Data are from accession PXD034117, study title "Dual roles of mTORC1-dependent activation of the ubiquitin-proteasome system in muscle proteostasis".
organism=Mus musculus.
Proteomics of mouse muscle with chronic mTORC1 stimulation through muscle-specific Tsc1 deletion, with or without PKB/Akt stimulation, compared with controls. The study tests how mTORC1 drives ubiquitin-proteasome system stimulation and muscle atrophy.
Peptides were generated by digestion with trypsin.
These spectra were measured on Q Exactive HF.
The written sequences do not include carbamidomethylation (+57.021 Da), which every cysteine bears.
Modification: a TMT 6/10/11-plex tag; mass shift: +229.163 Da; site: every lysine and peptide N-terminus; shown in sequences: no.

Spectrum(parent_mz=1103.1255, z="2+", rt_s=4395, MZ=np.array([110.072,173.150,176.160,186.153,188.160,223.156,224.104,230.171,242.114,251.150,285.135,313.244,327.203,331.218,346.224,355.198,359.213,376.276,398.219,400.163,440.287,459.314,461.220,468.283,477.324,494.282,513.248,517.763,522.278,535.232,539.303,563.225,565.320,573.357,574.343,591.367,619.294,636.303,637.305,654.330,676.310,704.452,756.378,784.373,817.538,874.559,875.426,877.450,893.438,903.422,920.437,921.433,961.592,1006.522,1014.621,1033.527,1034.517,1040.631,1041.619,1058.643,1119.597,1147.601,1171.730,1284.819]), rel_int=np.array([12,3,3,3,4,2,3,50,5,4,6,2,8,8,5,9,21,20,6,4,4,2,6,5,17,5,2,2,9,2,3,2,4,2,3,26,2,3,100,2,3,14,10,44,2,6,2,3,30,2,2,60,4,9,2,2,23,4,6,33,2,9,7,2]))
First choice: EYDFHLLPSGIINTK (99%)
Modified residues: only the fixed ones
Mass error: +5.3 ppm
From protein: Adenylosuccinate synthetase isozyme 1 (Adss1, P28650)
Position in protein: 79-93
Protein's organism: Mus musculus
Neutral mass: 2204.236 Da
Order not fixed by the main ion series: none
Ions assigned: b3 = 637.305; b5 = 921.433; intact tag = 230.171; b4 = 784.373; y8 = 1058.643; a5 = 893.438; y3 = 591.367; b6 = 1034.517; b1 = 359.213; y1 = 376.276; y2 = 477.324; y4 = 704.452; imm. H = 110.072; a4 = 756.378; internal LPSG = 355.198; b7 = 1147.601; b2 = 522.278; a6 = 1006.522; a1 = 331.218; y9 = 1171.730; internal FHL = 398.219; internal FH = 285.135; y6 = 874.559; y8-NH3 = 1041.619; internal PSG = 242.114; internal PSGII = 468.283; a2 = 494.282; y7 = 961.592; internal HL = 251.150; y8-H2O = 1040.631; internal DFH = 400.163; y3-NH3 = 574.343; internal PSG-H2O = 224.104; b5-H2O = 903.422; internal HL-CO = 223.156; y5 = 817.538; y10 = 1284.819; internal YDFH = 563.225; internal DFHL = 513.248; b3-H2O = 619.294; y3-H2O = 573.357; y2-H2O = 459.314